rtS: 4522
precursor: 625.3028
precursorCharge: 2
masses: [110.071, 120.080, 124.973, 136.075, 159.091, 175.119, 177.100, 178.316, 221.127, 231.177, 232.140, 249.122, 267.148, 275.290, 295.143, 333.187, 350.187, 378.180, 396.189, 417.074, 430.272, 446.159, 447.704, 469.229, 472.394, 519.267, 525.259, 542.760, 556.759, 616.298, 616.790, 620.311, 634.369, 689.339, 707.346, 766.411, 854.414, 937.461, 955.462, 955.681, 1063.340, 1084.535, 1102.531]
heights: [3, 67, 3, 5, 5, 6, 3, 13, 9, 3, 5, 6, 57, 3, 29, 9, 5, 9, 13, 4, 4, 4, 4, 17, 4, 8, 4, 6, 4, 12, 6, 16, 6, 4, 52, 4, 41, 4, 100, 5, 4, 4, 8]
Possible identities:
1. FFTFSTWTGR - 0.99
PTMs: none
Molecular formula: C61H80N14O15
Share of listed intensity explained: 84%
Cleavages seen: 9 of 9
Precursor neutral mass: 1248.591 Da
Peptide ends: one end was not made by the enzyme
Order taken from the database: none
Fragment matches: 955.462 y8 | 120.080 imm. F | 267.148 a2 | 707.346 y6 | 854.414 y7 | 295.143 b2 | 469.229 y8-H2O++ | 620.311 y5 | 396.189 b3 | 616.298 parent-H2O++ | 221.127 internal-FT-CO | 378.180 b3-H2O | 333.187 y3 | 1102.531 y9 | 519.267 y4 | 249.122 internal-FT | 542.760 y9-H2O++ | 175.119 y1 | 616.790 parent-NH3++ | 232.140 y2 | 159.091 imm. W | 689.339 y6-H2O

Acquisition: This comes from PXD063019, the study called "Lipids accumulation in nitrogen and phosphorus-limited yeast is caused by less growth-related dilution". The study covers Yarrowia lipolytica and Rhodotorula toruloides. Digestion protease: trypsin. Fragmentation method: HCD.